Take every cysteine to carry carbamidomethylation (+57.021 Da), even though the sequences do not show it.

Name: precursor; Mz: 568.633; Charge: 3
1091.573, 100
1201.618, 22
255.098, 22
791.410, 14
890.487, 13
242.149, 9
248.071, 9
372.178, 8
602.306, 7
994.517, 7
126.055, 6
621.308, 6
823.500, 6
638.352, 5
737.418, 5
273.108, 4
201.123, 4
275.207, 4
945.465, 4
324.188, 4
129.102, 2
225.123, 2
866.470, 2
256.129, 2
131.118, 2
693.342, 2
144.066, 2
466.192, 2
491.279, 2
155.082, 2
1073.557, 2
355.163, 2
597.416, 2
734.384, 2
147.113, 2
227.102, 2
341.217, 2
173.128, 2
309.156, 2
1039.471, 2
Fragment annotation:
ion	m/z
y1 +K	147.113
y2 +K	275.207
y4 +SE	491.279
y5 +F	638.352
y6 +V	737.418
y7 +E	866.470
y9 +GA	994.517
y10 +P	1091.573
b1 +(ac)-T	144.066
b2 +E	273.108
b3 +V	372.178
y1-H2O	129.102
y10-H2O	1073.557
y11-H2O	1201.618
b2-H2O	255.098
b6-NH3	693.342
int PG	155.082
int LQ	242.149
int VLQ	341.217
int PGAE	355.163
Potential peptides:
1. (ac)-TEVLQPGAEVFSEKK [99%]
Chemical formula: C76H122N18O26
Cleavages seen: 11 of 14
Neutral mass: 1702.877 Da

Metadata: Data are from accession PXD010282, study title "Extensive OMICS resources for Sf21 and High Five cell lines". Species in the dataset: Spodoptera frugiperda and Trichoplusia ni. The sample: strain: High Five; material: cells; extract: tryptic peptides, high pH reversed-phase prefractionated; method: MaxQuant Andromeda peak list, HCD FTMS. Proteins were digested with trypsin. These are deconvoluted peaks, so an ion of higher charge, the precursor included, can appear at its 1+ m/z.